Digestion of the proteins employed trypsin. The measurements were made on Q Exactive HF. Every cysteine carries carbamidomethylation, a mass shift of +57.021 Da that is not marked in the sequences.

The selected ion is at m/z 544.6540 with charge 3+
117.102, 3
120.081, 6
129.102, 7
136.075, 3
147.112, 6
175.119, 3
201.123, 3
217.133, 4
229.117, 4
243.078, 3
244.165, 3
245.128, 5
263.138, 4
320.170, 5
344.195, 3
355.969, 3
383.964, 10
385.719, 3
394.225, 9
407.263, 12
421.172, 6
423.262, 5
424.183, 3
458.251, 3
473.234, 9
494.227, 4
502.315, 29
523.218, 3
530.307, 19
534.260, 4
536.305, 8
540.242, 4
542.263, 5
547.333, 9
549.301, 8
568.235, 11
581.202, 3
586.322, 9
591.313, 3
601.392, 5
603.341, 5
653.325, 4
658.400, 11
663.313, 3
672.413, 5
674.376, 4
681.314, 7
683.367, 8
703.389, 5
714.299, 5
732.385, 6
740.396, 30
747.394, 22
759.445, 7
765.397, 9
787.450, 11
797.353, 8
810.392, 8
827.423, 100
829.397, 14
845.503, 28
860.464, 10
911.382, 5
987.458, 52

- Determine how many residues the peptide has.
  Number of residues: 13.

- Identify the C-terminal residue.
  Lysine, K.

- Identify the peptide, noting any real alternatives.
  #1 RYPIKEPFVELLK, probability 0.99

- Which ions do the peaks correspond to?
  120.081  imm. F
129.102  y1-H2O
136.075  imm. Y
147.112  y1
320.170  b2
344.195  internal-PFV
385.719  b6-NH3++
394.225  b6++
423.262  y7++
473.234  internal-EPFV
502.315  y4
530.307  b4
586.322  internal-PFVEL
601.392  y5
658.400  b5
759.445  a6
787.450  b6
845.503  y7

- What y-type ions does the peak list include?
  y1, y4, y5 and y7.

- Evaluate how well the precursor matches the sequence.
  The error is -2.7 ppm relative to the theoretical m/z of 544.6555.